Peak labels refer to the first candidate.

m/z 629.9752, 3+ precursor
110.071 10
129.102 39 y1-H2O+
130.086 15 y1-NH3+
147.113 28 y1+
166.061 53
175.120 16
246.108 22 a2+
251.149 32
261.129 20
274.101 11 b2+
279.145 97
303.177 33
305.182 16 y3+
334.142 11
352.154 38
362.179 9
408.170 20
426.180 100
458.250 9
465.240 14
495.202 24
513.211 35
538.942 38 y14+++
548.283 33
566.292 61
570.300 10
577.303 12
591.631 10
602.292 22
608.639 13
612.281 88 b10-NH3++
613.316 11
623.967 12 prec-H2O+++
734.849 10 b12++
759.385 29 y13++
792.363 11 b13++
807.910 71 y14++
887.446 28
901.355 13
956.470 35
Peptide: (+57.02)-DTPPKREEMVLDDSAK [20%] or D(+57.02)TPPKREEMVLDDSAK [15%] or another sequence or form [65%]
Measured neutral mass: 1886.904 Da

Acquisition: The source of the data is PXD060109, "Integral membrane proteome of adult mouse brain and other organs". Sampled organism(s): Mus musculus. The peptides result from digestion with trypsin.